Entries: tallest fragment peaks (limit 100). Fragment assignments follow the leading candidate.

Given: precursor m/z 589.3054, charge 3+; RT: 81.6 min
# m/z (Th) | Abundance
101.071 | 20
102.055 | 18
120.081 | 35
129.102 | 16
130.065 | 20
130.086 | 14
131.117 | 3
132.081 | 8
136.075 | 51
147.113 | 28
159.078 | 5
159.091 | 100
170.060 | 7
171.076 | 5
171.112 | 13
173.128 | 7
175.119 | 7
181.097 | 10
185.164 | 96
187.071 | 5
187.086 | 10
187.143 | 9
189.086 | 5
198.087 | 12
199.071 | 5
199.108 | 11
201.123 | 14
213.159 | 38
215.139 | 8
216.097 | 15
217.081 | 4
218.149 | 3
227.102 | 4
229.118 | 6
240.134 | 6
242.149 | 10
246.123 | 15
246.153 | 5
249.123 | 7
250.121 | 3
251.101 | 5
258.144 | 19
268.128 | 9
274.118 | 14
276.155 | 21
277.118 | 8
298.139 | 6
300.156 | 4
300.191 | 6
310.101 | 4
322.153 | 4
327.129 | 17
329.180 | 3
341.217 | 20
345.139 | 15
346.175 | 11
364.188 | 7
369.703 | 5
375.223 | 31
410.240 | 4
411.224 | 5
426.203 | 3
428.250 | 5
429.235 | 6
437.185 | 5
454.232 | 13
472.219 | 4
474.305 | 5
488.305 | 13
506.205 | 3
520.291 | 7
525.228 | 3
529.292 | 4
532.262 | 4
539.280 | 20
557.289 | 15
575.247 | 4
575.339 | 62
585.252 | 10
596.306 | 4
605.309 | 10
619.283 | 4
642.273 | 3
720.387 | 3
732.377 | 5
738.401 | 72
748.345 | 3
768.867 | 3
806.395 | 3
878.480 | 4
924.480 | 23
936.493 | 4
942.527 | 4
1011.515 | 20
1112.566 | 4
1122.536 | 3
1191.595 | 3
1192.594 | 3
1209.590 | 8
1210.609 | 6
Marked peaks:
- y1, 147.113
- y2, 276.155
- y3, 375.223
- y4, 488.305
- y5, 575.339
- y6, 738.401
- y6^2, 369.703
- y7, 924.480
- y8, 1011.515
- y9, 1112.566
- y10^2, 605.309
- b2, 213.159
- b3, 341.217
- b4, 428.250
- b5, 557.289
- y1-H2O, 129.102
- y1-NH3, 130.086
- y2-H2O, 258.144
- y6-H2O, 720.387
- y7-NH3^2, 454.232
- y10-H2O, 1191.595
- y10-NH3, 1192.594
- y10-H2O^2, 596.306
- y13-NH3^2, 768.867
- b4-H2O, 410.240
- b4-NH3, 411.224
- b5-H2O, 539.280
- a2, 185.164
- int TS-H2O, 171.076
- int PT-CO, 171.112
- int SI-CO, 173.128
- int PT-H2O, 181.097
- int TS, 189.086
- int QS-H2O, 198.087
- int SE-H2O, 199.071
- int PT, 199.108
- int SI, 201.123
- int QS, 216.097
- int SE, 217.081
- int EP, 227.102
- int VE, 229.118
- int IQ, 242.149
- int SW-CO, 246.123
- int YS, 251.101
- int SW, 274.118
- int SIV, 300.191
- int QSE-H2O, 327.129
- int IQS, 329.180
- int QSE, 345.139
- int YSI-H2O, 346.175
- int YSI, 364.188
- int SIVE, 429.235
- int PTSW, 472.219
- immonium Q, 101.071
- immonium E, 102.055
- immonium Y, 136.075
- immonium W, 159.091
Peptide call: VIQSEPTSWYSIVEK
Probability correct: 99%
Molecular formula: C81H124N18O26 | Calculated mass: 1764.8934 Da | Order not fixed by the main ion series: V1-I2

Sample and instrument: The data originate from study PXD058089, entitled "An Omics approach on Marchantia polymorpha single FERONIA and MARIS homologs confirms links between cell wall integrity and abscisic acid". The sample material stems from Marchantia polymorpha. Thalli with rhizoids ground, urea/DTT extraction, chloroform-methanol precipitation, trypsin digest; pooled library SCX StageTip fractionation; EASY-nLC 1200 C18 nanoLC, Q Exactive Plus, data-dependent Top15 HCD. Experimental condition: run type: fraction series; material: thallus with rhizoids; pooled conditions: Tak-1, Tak-2, Mpfer-1, Mpmri-1; extract: strong cation exchange fractionation; fraction: SCX fraction 5. The peptides result from digestion with trypsin. The instrument in this experiment was Q Exactive Plus; ions were fragmented by HCD.